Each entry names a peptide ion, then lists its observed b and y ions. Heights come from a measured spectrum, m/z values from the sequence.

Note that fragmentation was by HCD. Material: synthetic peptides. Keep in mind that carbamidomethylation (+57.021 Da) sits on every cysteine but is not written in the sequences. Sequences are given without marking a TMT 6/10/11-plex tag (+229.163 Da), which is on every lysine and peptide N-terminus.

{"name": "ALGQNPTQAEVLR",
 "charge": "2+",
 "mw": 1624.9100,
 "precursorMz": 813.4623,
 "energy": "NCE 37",
 "mz": [175.119,288.203,301.207,387.271,414.291,471.313,516.314,578.309,587.351,599.371,713.414,816.457,911.515,913.510,1027.553,1039.573,1110.610,1155.612,1212.633,1239.653,1325.717,1338.721],
 "height": [65,13,100,30,39,27,8,4,10,47,96,7,16,63,25,12,9,11,51,17,35,6],
 "assignment": ["y1","y2","b1","y3","b2","b3","y4","y10++","y5","b4","b5","y7","b7","y8","y9","b8","b9","y10","y11","b10","y12","b11"]}

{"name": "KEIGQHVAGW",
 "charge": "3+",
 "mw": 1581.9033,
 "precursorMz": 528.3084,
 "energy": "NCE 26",
 "mz": [205.097,262.119,333.156,358.739,415.281,432.224,443.792,507.821,569.283,576.351,625.885,661.403,689.914,1014.635],
 "height": [10,10,6,1,1,2,1,40,1,100,32,11,10,2],
 "assignment": ["y1","y2","y3","b2++","b3++","y4","b4++","b5++","y5","b6++","b7++","b8++","b9++","b5"]}

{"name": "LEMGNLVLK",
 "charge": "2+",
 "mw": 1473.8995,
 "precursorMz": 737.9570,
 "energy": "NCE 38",
 "mz": [343.254,376.276,472.297,489.360,588.428,603.337,660.359,701.512,774.402,815.555,872.577,887.486,986.554,1003.617,1099.638,1132.660],
 "height": [66,100,79,71,31,21,12,12,38,6,16,33,25,12,10,10],
 "assignment": ["b1","y1","b2","y2","y3","b3","b4","y4","b5","y5","y6","b6","b7","y7","b8","y8"]}

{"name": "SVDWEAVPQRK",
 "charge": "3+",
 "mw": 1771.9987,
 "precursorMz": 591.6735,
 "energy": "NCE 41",
 "mz": [266.692,317.202,330.721,376.276,379.248,416.271,428.782,464.301,528.822,531.298,532.377,621.861,660.435,679.375,699.372,717.377,728.909,757.488,846.419,856.557,917.457,927.594,1016.525,1056.636,1241.636,1242.716,1357.743],
 "height": [2,25,1,32,25,15,5,29,4,100,2,41,2,7,6,44,6,34,59,5,42,11,10,7,1,4,3],
 "assignment": ["y2++","b1","y3++","y1","y4++","b2","y5++","y6++","y7++","b3","y2","y8++","y3","y9++","b10++","b4","y10++","y4","b5","y5","b6","y6","b7","y7","b9","y8","y9"]}

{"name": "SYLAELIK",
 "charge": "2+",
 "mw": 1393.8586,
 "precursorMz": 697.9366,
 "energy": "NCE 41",
 "mz": [317.202,376.276,480.266,489.360,593.350,602.444,664.387,731.486,793.429,802.524,906.513,915.608,1019.597,1078.671],
 "height": [61,76,72,36,59,30,51,18,100,27,41,12,12,6],
 "assignment": ["b1","y1","b2","y2","b3","y3","b4","y4","b5","y5","b6","y6","b7","y7"]}

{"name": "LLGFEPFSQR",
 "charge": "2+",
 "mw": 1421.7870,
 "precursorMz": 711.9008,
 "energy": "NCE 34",
 "mz": [175.119,303.178,343.254,390.210,456.338,513.360,634.331,660.428,763.373,789.471,886.524,910.442,967.463,1033.592,1080.547,1120.624,1248.683],
 "height": [25,5,66,4,37,23,88,21,8,100,4,9,47,14,55,6,10],
 "assignment": ["y1","y2","b1","y3","b2","b3","y5","b4","y6","b5","b6","y7","y8","b7","y9","b8","b9"]}